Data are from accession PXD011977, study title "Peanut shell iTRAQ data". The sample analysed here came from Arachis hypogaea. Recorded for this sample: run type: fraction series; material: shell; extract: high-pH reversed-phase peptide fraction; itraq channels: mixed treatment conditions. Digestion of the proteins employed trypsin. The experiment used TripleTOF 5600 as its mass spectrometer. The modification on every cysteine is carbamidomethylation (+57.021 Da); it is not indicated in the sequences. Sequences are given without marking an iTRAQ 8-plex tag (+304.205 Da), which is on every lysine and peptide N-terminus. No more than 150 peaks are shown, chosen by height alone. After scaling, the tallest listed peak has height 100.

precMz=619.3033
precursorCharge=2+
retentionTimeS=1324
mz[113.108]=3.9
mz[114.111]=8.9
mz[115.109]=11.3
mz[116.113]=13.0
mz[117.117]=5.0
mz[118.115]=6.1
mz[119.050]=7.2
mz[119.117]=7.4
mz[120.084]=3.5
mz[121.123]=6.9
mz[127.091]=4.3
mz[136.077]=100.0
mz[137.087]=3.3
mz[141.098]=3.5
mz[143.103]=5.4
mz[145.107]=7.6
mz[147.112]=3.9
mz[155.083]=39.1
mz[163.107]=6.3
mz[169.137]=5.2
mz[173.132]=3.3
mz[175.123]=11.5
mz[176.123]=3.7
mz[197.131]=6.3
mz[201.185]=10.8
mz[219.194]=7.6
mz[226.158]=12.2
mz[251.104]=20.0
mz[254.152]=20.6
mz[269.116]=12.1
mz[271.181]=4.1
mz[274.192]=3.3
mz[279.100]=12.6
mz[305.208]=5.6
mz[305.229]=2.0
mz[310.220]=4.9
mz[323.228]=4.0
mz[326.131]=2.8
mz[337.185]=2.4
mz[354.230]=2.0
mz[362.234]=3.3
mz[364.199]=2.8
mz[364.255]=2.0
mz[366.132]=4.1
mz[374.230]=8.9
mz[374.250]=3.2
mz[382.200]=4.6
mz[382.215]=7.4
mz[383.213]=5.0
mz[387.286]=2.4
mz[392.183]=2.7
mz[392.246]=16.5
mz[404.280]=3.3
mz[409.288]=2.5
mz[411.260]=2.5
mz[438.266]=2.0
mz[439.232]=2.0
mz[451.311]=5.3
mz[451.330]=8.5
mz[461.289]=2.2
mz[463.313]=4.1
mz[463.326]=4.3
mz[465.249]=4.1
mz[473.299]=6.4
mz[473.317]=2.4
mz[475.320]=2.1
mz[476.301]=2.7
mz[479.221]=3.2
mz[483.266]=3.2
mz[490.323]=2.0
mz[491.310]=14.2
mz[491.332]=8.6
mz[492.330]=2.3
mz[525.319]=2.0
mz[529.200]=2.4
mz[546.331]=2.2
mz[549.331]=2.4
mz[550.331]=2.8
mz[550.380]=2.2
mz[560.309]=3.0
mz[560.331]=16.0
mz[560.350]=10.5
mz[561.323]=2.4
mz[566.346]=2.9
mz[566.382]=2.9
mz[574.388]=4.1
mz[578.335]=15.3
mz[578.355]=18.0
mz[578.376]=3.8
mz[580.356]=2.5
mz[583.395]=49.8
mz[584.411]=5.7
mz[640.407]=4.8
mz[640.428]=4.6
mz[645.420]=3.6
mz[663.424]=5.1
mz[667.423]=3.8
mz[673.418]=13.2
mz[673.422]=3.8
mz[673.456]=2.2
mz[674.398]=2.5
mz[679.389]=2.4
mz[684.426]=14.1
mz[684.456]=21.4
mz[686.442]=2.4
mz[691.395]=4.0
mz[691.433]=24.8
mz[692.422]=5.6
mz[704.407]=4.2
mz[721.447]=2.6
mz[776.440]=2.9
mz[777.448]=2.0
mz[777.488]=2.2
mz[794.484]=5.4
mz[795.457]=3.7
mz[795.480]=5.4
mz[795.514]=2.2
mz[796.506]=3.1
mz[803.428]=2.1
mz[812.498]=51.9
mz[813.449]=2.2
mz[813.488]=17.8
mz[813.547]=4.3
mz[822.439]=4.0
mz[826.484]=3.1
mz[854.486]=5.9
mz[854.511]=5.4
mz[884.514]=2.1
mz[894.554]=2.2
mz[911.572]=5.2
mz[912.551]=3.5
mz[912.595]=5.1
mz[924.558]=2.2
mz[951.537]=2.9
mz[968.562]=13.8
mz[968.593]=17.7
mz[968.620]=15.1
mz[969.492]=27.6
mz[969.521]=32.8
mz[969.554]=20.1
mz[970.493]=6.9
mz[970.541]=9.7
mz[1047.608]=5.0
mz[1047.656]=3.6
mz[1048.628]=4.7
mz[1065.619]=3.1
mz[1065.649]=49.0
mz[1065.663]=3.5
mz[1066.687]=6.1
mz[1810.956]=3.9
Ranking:
  SVSLYDYS (confident)
PTMs: only the fixed ones
Elemental formula: C49[13C]7H84N11[15N]O19
Calculated mass: 1236.6181 Da
Bonds covered: 6 of 7
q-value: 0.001
Precursor neutral mass: 1236.592 Da
Peak labels:
136.077 imm. Y
969.521 b6
691.433 b4
251.104 y2-H2O
578.355 b3
392.246 b1
560.331 b3-H2O
491.310 b2
673.418 b4-H2O
116.113 tag reporter
269.116 y2
115.109 tag reporter
114.111 tag reporter
119.117 tag reporter
121.123 tag reporter
473.299 b2-H2O
118.115 tag reporter
854.486 b5
117.117 tag reporter
366.132 y3-H2O
463.313 a2
113.108 tag reporter
392.183 internal LYD
529.200 y4-H2O
364.255 a1